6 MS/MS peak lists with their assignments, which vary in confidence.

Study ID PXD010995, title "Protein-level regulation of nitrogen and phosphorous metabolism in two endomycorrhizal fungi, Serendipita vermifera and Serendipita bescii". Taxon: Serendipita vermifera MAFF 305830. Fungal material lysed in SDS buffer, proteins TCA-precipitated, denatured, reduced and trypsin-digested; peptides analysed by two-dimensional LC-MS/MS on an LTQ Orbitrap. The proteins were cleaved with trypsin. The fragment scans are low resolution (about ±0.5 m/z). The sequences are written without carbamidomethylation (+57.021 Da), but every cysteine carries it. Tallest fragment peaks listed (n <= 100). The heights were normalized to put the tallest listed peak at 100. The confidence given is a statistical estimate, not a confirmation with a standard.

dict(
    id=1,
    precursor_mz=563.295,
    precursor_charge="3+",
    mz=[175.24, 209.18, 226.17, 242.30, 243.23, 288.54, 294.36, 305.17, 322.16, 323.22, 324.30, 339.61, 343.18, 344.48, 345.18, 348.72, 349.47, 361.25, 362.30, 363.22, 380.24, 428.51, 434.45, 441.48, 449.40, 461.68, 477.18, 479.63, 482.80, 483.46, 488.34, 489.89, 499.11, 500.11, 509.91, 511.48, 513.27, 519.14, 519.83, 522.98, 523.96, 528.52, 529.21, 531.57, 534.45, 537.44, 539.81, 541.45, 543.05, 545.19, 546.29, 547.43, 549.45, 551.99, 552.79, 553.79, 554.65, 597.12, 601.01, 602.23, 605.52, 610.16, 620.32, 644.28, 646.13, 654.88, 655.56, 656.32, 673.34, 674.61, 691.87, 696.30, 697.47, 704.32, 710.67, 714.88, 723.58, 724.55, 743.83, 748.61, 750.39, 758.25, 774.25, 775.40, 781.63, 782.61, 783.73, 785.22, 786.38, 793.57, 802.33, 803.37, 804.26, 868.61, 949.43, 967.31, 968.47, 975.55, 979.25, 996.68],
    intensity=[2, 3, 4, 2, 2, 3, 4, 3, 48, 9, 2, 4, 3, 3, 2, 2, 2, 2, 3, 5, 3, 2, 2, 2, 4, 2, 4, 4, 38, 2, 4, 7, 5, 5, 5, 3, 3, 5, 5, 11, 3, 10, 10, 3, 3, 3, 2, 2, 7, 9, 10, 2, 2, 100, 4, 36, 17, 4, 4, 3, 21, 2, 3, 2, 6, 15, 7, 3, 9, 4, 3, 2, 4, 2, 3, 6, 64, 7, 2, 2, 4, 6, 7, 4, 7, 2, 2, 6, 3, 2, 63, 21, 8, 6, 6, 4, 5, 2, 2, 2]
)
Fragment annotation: y1 at 175.24 | y4 at 488.34 | y8 at 868.61 | y11++ at 605.52 | y12++ at 654.88 | y13++ at 723.58 | y13+++ at 482.80 | b3 at 380.24 | b7-H2O at 802.33 | b7-H2O 13C at 803.37
Best candidate: NQHVNVQGDHASIIR (99%)
Cleavages seen: 6 of 14
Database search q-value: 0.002
From protein: beta-glucosidase (M408DRAFT_18815, A0A0C3BQT7)
Protein's organism: Serendipita vermifera
Measured neutral mass: 1686.863 Da

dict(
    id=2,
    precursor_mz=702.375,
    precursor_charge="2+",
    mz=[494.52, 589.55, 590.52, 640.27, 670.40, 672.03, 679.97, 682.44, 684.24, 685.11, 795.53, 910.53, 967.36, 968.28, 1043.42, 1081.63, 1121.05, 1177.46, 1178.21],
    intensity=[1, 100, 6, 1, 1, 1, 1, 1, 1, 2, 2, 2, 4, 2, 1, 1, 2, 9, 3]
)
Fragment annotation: y5 at 682.44 | y7 at 910.53 | y8 at 967.36 | y10 at 1177.46 | y10++ at 589.55 | y8 13C at 968.28
Best candidate: ILPLGDLNEYEK (90%)
Cleavages seen: 4 of 11
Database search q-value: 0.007
Measured neutral mass: 1402.735 Da

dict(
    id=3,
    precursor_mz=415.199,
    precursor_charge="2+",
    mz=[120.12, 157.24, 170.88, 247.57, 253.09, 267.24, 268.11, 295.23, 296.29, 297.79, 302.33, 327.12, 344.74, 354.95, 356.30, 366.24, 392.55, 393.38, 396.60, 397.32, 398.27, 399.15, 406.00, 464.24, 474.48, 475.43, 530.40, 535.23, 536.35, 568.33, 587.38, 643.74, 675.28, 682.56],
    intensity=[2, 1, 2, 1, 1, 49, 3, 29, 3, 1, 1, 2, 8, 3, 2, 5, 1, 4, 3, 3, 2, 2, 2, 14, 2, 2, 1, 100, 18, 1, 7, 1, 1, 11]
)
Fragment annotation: y3 at 393.38 | y4 at 464.24 | y5 at 535.23 | y6 at 682.56 | b2 at 295.23 | b3 at 366.24 | a2 at 267.24 | y5 13C at 536.35
Best candidate: FFAAMDK (95%)
Cleavages seen: 4 of 6
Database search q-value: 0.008
From protein: GMC oxidoreductase (M408DRAFT_23834, A0A0C3B8J7)
Protein's organism: Serendipita vermifera
Measured neutral mass: 828.383 Da

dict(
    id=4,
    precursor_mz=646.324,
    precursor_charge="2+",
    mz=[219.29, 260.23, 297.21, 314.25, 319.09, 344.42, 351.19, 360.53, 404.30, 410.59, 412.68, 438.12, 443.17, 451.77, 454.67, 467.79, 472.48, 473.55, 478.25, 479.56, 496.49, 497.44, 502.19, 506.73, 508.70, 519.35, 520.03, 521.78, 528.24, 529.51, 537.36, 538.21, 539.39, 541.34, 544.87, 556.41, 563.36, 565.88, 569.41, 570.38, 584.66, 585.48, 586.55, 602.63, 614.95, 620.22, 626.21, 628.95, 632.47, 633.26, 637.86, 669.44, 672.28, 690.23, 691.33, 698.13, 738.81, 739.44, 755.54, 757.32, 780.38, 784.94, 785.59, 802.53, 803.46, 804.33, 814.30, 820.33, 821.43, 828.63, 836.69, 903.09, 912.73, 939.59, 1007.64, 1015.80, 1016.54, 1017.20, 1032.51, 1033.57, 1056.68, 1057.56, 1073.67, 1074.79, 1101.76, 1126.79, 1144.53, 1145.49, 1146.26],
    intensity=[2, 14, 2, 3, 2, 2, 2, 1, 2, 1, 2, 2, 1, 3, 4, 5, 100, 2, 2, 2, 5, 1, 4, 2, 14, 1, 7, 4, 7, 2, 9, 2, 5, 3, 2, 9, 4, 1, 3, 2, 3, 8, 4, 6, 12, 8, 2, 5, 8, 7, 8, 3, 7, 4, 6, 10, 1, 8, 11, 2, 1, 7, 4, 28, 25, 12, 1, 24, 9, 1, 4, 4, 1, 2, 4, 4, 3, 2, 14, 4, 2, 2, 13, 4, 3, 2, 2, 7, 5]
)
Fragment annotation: y2 at 260.23 | y4 at 472.48 | y5 at 585.48 | y7 at 755.54 | y9 at 1016.54 | y9++ at 508.70 | y10 at 1073.67 | b8 at 820.33 | b10 at 1032.51 | b11 at 1145.49 | b6-H2O at 632.47 | b7-NH3 at 690.23 | b8-H2O at 802.53 | b5 or y10++ at 537.36 | y4 13C at 473.55 | y5 13C at 586.55 | b8 13C at 821.43 | b10 13C at 1033.57 | y10 13C at 1074.79
Best candidate: SMGNM(ox)IGLPDLK (99%)
Cleavages seen: 7 of 11
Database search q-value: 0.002
From protein: Glyoxal oxidase (M408DRAFT_247392, A0A0C2X3N1)
Protein's organism: Serendipita vermifera
Measured neutral mass: 1290.633 Da

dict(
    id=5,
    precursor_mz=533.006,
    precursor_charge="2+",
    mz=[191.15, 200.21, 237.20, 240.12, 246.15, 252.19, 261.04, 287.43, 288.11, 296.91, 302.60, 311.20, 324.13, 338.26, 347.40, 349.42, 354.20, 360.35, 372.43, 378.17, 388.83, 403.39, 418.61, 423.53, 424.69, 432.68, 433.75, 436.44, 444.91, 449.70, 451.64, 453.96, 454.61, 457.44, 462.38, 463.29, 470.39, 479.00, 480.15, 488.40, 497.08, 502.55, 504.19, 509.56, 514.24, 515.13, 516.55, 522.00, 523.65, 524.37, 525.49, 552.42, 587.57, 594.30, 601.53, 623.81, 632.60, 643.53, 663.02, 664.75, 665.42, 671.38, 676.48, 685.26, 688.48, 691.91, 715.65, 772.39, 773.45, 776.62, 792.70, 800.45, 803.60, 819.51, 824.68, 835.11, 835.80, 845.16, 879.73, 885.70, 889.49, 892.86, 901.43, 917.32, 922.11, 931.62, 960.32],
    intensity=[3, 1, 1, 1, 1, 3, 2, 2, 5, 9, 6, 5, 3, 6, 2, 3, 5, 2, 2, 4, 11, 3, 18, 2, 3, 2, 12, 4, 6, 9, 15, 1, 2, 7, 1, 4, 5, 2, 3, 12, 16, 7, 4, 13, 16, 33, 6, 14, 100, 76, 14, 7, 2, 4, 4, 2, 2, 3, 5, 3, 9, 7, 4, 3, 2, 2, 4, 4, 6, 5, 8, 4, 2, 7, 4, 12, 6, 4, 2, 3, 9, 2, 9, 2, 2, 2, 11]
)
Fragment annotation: -
Best candidate: unassigned
Measured neutral mass: 1063.997 Da

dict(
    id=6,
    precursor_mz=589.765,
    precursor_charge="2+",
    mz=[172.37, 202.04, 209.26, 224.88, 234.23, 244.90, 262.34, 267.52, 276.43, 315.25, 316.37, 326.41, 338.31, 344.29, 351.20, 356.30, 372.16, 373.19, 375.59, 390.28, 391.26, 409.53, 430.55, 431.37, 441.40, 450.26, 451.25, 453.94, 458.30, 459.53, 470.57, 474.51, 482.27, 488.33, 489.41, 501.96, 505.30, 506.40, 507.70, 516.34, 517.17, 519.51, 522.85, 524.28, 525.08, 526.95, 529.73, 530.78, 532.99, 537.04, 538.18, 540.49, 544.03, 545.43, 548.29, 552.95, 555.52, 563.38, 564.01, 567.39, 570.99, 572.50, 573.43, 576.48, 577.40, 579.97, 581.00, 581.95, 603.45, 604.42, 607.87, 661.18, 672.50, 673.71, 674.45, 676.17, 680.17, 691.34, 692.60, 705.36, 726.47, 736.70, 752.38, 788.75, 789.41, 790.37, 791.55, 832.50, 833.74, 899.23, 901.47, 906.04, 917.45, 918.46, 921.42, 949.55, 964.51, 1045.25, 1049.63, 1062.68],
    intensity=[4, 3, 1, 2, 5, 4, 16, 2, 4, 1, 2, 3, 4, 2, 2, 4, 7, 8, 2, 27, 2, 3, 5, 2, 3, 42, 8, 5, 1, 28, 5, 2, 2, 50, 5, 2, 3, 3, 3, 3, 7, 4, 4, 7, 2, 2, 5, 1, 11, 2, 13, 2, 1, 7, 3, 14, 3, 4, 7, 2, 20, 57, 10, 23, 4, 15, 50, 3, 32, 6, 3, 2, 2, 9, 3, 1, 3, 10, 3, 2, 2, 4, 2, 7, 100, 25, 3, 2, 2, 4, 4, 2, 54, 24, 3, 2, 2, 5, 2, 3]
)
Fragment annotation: y4 at 488.33 | y5 at 603.45 | y6 at 789.41 | y7++ at 459.53 | y8++ at 532.99 | b3 at 390.28 | b4 at 576.48 | b5 at 691.34 | y7-H2O++ at 450.26 | b3-H2O at 372.16 | a2 at 234.23 | y2 or b2 at 262.34 | b3-NH3 or y3-H2O at 373.19 | y7 or b7 at 917.45 | p-H2O++ at 581.00 | y4 13C at 489.41 | b4 13C at 577.40 | y5 13C at 604.42 | y6 13C at 790.37
Best candidate: NFQWDPESR (90%)
Cleavages seen: 5 of 8
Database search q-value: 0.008
From protein: Xylulose 5-phosphate/Fructose 6-phosphate phosphoketolase N-terminal domain-containing protein (M408DRAFT_75064, A0A0C3B083)
Protein's organism: Serendipita vermifera
Measured neutral mass: 1177.515 Da